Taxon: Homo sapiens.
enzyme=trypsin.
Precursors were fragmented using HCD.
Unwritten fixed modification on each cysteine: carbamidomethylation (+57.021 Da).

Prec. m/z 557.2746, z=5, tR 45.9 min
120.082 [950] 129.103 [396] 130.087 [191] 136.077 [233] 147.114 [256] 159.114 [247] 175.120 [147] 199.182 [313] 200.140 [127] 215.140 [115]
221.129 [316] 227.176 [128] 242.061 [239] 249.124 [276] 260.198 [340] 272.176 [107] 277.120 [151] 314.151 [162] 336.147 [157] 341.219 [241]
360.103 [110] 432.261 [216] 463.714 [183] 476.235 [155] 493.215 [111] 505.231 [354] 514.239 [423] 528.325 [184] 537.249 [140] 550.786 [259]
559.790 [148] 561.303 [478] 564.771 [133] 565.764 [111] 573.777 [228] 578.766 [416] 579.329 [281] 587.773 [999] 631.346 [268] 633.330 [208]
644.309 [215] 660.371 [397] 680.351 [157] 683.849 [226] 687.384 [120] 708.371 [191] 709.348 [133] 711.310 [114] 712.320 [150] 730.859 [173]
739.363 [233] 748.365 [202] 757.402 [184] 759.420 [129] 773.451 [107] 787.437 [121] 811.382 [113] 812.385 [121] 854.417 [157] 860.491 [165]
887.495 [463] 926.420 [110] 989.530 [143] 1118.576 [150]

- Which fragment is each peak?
  147.114: y1 +K, 260.198: y2 +L, 631.346: y5 +NQE, 860.491: y7 +TK, 989.530: y8 +E, 1118.576: y9 +E, 559.790: y9 2+, 633.330: y10 2+ +F, 683.849: y11 2+ +T, 748.365: y12 2+ +E, 680.351: b5, 926.420: b7 +MD, 463.714: b7 2+, 514.239: b8 2+ +T, 587.773: b9 2+ +F, 644.309: b10 2+ +I, 129.103: y1-H2O, 130.087: y1-NH3, 550.786: y9-H2O 2+, 739.363: y12-H2O 2+, 505.231: b8-H2O 2+, 578.766: b9-H2O 2+, 221.129: int(TF-CO), 249.124: int(TF), 277.120: int(FE), 120.082: F immonium

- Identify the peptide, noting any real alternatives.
  KREEHMDTFIETFEETKNQELK
Confidence: 0.99

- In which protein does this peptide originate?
  Intraflagellar transport protein 74 homolog (IFT74, Q96LB3), residues 363 to 384.

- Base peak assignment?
  That peak, m/z 587.773, is b9 2+: the first 9 residues (KREEHMDTF), charge 2+.

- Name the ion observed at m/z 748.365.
  m/z 748.365 represents y12 2+, namely the last 12 residues (ETFEETKNQELK), charge 2+.